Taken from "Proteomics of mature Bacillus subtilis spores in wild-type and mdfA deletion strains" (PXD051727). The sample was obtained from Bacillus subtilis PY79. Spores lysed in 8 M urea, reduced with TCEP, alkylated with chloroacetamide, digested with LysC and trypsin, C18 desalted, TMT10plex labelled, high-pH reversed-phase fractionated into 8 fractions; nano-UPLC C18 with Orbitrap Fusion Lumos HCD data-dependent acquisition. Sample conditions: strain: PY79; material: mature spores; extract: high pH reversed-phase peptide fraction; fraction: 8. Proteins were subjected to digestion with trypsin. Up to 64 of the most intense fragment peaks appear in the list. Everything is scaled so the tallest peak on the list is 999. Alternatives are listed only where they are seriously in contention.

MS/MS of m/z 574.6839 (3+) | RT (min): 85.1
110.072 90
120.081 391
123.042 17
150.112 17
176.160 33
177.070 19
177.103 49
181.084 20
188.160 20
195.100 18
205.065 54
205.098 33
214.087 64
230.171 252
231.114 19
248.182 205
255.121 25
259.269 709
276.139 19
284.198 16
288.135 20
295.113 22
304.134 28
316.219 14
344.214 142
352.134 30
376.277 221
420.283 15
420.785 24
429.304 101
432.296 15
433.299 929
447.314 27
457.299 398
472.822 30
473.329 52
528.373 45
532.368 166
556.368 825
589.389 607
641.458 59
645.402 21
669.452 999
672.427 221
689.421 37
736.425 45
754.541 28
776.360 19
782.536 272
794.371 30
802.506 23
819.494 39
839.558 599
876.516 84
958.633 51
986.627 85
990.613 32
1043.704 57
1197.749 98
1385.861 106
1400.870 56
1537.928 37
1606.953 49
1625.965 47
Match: [+229.1629]-NIVLIGFM[+15.9949]GVGK[+229.1629], confident
Modifications: a TMT 6/10/11-plex tag on the N-terminus, oxidation on M8 and a TMT 6/10/11-plex tag on K12
Formula: C74[13C]8H138N16[15N]2O19S
Backbone bonds with an ion: 11 of 11
Protein's organism: Bacillus subtilis
Neutral mass: 1721.030 Da
Residues whose order the peaks leave open: none
Annotation: {"120.081": "imm. F", "177.070": "int. M[+15.9949]G-CO", "177.103": "int. GF-CO", "205.065": "int. M[+15.9949]G", "205.098": "int. GF", "230.171": "tag ion", "284.198": "int. LIG", "295.113": "int. FM[+15.9949]", "304.134": "int. M[+15.9949]GV", "316.219": "a1", "344.214": "b1", "352.134": "int. GFM[+15.9949]", "376.277": "y1", "429.304": "a2", "433.299": "y2", "457.299": "b2", "528.373": "a3", "532.368": "y3", "556.368": "b3", "589.389": "y4", "641.458": "a4", "669.452": "b4", "672.427": "y5-CH4SO", "736.425": "y5", "754.541": "a5", "782.536": "b5", "819.494": "y6-CH4SO", "839.558": "b6", "876.516": "y7-CH4SO", "958.633": "a7", "986.627": "b7"}